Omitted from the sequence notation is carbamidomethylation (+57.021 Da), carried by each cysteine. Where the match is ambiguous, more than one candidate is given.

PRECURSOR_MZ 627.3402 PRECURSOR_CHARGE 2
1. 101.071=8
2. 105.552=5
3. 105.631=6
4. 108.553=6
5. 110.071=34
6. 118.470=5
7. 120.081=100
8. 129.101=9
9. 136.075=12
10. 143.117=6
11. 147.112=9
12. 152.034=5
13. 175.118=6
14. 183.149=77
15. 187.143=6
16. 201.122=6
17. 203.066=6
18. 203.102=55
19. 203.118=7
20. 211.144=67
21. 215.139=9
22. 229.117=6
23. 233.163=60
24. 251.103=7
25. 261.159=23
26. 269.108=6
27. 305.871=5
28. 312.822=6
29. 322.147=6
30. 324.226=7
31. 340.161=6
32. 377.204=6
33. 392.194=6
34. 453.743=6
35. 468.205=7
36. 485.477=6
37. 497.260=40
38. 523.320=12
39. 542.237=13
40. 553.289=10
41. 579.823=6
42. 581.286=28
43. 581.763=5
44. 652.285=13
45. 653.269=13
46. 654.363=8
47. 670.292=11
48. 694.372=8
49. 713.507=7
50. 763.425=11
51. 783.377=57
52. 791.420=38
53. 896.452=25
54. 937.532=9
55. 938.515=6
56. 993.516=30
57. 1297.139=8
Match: LFPLIQAMHPS, confident, 99%
Modified residues: none
Formula: C59H92N14O14S
Monoisotopic mass: 1252.6638 Da
Error: +1.6 ppm
Matched intensity: 68%
Protein match: Polyadenylate-binding protein 1 (Pabpc1, P29341)
Measured neutral mass: 1252.666 Da
Termini: one end was not made by the enzyme
Labelled peaks:
120.081  Imm-F
183.149  internal PL-CO
211.144  internal PL
233.163  a2
783.377  y7
203.102  y2
497.260  y9^2
110.071  Imm-H
993.516  y9
261.159  b2
542.237  y5
652.285  y6-H2O
653.269  y6-NH3
523.320  internal PLIQA
670.292  y6
654.363  internal PLIQAM
101.071  Imm-Q
468.205  internal QAMH
324.226  internal PLI
322.147  y3-H2O
269.108  internal MH
392.194  y7^2
340.161  y3

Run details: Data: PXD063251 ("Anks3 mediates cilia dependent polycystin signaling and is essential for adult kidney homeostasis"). Material from Mus musculus was analysed. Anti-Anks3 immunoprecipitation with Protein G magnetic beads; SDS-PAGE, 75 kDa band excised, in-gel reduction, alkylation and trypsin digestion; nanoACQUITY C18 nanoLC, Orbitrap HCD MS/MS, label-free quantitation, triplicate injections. The sample: strain: Pkd1 flox/flox; Pax8rtTA; TetOCre; material: primary kidney cell culture; extract: anti-Anks3 immunoprecipitate, 75 kDa gel band. Protease: trypsin. MS instrument: Q Exactive Plus.